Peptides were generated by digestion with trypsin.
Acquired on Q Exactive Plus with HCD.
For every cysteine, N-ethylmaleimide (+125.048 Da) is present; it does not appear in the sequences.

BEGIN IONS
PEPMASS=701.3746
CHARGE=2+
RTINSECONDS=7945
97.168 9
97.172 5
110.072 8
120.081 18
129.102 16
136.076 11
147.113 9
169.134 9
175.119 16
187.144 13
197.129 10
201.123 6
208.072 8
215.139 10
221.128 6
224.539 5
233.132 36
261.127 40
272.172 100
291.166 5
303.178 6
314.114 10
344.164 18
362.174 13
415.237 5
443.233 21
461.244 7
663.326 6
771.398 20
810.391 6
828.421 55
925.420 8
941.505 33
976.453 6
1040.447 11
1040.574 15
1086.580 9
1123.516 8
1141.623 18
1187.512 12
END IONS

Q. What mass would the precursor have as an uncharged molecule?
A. Applying (m/z − 1.00728) × 2 yields 1400.735 Da.

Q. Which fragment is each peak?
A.
175.12: y1
272.17: y2
771.40: y7
828.42: y8
941.51: y9
1040.57: y10
1141.62: y11
261.13: b2
362.17: b3
461.24: b4
197.13: b2-CH4SO
344.16: b3-H2O
443.23: b4-H2O
233.13: a2
201.12: TV internal

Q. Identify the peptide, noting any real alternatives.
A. M[Oxidation]LTVLGPISSDPR
Match confidence: almost certain
Likely interfering peptide: LTFDDFNM[Oxidation]VQR [z=2] - b2 215.14, y2 303.18, y5 663.33, y6 810.39, y7 925.42, y8 1040.45, y9 1187.51